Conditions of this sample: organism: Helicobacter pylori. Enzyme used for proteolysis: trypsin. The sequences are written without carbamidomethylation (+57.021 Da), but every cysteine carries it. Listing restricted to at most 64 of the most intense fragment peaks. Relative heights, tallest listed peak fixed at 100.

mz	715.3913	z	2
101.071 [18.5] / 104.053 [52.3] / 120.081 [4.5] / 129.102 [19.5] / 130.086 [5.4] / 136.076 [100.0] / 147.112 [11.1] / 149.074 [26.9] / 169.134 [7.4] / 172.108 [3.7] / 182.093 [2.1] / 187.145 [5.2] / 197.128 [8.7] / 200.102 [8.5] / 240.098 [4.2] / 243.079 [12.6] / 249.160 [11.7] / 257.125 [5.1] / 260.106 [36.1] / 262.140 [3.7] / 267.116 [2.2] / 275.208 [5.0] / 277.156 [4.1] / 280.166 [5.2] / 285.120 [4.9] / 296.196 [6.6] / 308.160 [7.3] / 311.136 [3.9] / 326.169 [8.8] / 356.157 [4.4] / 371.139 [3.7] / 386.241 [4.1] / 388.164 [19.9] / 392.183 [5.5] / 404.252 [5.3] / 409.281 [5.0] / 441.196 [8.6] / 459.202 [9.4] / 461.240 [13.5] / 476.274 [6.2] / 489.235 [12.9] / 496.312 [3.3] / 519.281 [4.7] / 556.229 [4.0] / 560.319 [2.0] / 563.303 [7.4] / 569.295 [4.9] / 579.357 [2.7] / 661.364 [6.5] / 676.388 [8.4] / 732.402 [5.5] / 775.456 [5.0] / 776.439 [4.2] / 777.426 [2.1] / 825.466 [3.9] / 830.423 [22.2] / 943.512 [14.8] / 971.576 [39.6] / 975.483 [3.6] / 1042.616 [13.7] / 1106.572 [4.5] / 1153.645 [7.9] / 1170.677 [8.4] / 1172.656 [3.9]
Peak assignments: 147.112 (y1) | 262.140 (y2) | 476.274 (y4) | 563.303 (y5) | 676.388 (y6) | 775.456 (y7) | 971.576 (y9) | 1042.616 (y10) | 1170.677 (y11) | 260.106 (b2) | 388.164 (b3) | 459.202 (b4) | 129.102 (y1-H2O) | 130.086 (y1-NH3) | 1153.645 (y11-NH3) | 243.079 (b2-NH3) | 371.139 (b3-NH3) | 441.196 (b4-H2O) | 296.196 (internal PVV) | 409.281 (internal PVVL) | 496.312 (internal PVVLS) | 101.071 (imm Q) | 104.053 (imm M)
ID: MQQAPVVLSTLDK
Confidence in the match: firm, 99%
Modified residues: none
Formula: C62H108N16O20S
Calculated mass: 1428.7647 Da
Error: +2.4 ppm
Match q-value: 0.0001
Protein's organism: Helicobacter pylori
Precursor neutral mass: 1428.768 Da